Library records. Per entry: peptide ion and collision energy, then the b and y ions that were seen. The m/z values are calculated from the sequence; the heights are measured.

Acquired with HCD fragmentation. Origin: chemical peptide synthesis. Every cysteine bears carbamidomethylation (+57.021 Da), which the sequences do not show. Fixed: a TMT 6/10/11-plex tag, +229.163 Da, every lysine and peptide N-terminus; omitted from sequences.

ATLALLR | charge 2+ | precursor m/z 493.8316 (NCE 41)
175.12(829) "y(1)",
288.20(150) "y(2)",
301.21(90) "b(1)",
402.26(190) "b(2)",
515.34(440) "b(3)",
586.38(999) "b(4)",
686.46(110) "y(6)",
699.46(300) "b(5)"

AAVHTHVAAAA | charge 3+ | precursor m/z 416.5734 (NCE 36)
161.09(180) "y(2)",
301.21(50) "b(1)",
304.69(40) "b(4)^2",
355.21(120) "b(5)^2",
372.24(110) "b(2)",
402.23(60) "y(5)",
423.74(999) "b(6)^2",
471.31(220) "b(3)",
473.28(559) "b(7)^2",
508.80(390) "b(8)^2",
544.31(90) "b(9)^2",
608.37(220) "b(4)",
709.42(330) "b(5)"

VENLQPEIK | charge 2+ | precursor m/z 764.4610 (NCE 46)
329.24(519) "b(1)",
376.28(480) "y(1)",
458.28(719) "b(2)",
489.36(290) "y(2)",
572.32(999) "b(3)",
618.40(80) "y(3)",
685.41(310) "b(4)",
715.46(410) "y(4)",
813.47(170) "b(5)",
1039.56(20) "b(7)"

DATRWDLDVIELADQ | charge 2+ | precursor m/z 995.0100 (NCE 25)
147.08(50) "y(1)",
262.10(80) "y(2)",
333.14(40) "y(3)",
345.20(150) "b(1)",
416.23(10) "b(2)",
446.22(60) "y(4)",
517.28(10) "b(3)",
544.29(20) "b(7)^2",
575.27(60) "y(5)",
601.80(320) "b(8)^2",
651.34(110) "b(9)^2",
673.38(30) "b(4)",
688.35(30) "y(6)",
707.88(210) "b(10)^2",
772.40(659) "b(11)^2",
787.42(30) "y(7)",
828.94(599) "b(12)^2",
864.46(589) "b(13)^2",
921.98(999) "b(14)^2",
974.49(140) "b(6)",
1015.53(20) "y(9)",
1087.57(20) "b(7)",
1202.60(80) "b(8)",
1301.67(50) "b(9)",
1414.75(70) "b(10)",
1543.80(40) "b(11)",
1644.82(30) "y(14)",
1656.88(20) "b(12)"